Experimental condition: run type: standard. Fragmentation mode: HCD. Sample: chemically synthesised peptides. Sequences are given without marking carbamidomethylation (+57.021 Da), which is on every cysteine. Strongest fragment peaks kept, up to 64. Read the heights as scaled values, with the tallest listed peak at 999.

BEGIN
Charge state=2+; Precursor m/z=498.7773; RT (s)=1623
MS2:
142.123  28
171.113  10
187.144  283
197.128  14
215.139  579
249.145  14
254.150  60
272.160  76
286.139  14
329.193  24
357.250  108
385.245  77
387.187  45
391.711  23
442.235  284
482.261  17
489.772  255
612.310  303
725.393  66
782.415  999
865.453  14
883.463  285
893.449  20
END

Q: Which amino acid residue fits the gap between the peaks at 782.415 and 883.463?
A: The gap comes to 101.048. The residue that fits is threonine (T), residue mass 101.048.

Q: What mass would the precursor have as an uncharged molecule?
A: Neutral mass = 2 × (m/z − 1.00728) = 995.540 Da.

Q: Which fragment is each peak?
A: y3 329.19 | y5^2 249.15 | y6 612.31 | y8 782.42 | y8^2 391.71 | y9 883.46 | y9^2 442.24 | b2 215.14 | b3 272.16 | b4 385.25 | y9-H2O 865.45 | b2-H2O 197.13 | b3-H2O 254.15 | b5-H2O 482.26 | a2 187.14 | a4 357.25 | parent-H2O^2 489.77 | int(GL) 171.11 | int(GLD) 286.14 | int(TGLD) 387.19

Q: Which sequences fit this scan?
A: ITGLDPAGPR (prob. 0.99)

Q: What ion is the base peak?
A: The peak at m/z 782.415 comes from y8, that is, the last 8 residues (GLDPAGPR), charge 1+.

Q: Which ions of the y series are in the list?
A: y3, y5, y6, y8 and y9.